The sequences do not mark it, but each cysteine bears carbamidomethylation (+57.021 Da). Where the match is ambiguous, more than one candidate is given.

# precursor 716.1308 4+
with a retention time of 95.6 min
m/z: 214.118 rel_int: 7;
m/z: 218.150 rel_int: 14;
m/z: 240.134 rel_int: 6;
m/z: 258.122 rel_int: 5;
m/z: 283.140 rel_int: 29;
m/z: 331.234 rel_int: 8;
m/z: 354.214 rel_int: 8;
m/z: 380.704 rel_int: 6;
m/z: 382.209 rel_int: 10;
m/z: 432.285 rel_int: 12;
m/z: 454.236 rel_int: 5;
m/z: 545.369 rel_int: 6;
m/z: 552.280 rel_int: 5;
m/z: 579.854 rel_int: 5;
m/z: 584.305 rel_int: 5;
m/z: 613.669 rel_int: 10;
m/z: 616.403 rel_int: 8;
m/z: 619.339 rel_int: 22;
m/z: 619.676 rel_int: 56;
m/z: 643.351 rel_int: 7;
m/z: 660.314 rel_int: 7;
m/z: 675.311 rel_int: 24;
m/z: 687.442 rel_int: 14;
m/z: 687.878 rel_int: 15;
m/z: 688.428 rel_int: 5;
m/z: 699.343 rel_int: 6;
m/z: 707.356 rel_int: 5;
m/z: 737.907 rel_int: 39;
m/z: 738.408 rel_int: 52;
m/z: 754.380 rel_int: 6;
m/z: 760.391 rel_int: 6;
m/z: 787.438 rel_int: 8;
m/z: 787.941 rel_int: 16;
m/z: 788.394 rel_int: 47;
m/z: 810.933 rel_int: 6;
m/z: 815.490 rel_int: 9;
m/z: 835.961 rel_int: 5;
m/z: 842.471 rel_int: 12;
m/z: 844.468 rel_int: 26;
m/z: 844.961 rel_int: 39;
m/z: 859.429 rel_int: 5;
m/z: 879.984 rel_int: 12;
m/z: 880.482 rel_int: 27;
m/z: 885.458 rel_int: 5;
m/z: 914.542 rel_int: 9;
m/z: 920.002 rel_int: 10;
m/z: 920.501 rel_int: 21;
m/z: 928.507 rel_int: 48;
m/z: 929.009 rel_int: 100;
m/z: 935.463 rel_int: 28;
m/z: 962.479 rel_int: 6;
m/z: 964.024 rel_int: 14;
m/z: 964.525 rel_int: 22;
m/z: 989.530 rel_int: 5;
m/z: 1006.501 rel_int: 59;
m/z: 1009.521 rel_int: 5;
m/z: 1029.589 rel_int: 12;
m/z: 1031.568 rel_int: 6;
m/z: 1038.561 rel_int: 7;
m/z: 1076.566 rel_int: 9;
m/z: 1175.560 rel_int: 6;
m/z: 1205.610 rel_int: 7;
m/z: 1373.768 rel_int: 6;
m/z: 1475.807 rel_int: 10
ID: KLGESCLFAPANVTSEKDVQAALTLAK (near certain, 99%)
Molecular formula: C125H209N33O41S; Calculated mass: 2860.5004 Da; Precursor mass error: -2.2 ppm; Bonds covered: 17 of 26; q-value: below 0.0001; Organism: Cricetulus griseus; Measured neutral mass: 2860.494 Da; Stretches of unproven order: K1-C6, S15-K17, D18-V19, A26-K27
Fragment annotation: 929.009 (y18++ isotope), 1006.501 (b9+), 738.408 (y14++ isotope), 928.507 (y18++), 788.394 (b7+), 737.907 (y14++), 283.140 (internal-PAN), 935.463 (b8+), 844.468 (y16++), 675.311 (b6+), 964.525 (y19++ isotope), 619.339 (y18+++), 920.501 (y18-NH3++ isotope), 964.024 (y19++), 218.150 (y2+), 687.442 (y7+), 432.285 (y4+), 879.984 (y17++), 1029.589 (y10+), 920.002 (y18-NH3++), 382.209 (internal-PANV), 815.490 (y8+), 331.234 (y3+), 616.403 (y6+), 787.438 (y15++), 214.118 (internal-NV), 545.369 (y5+), 1373.768 (y13+), 240.134 (internal-APA), 552.280 (b10++), 835.961 (y16-NH3++)

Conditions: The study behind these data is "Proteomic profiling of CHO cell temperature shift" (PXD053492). Source species: Cricetulus griseus. Sample conditions: strain: CHO-K1 (monoclonal antibody producing); material: cells; medium: SFM-II; treatment: temperature shift to 31 °C. The proteins underwent trypsin digestion. Mass spectrometer Orbitrap Eclipse, fragmentation HCD.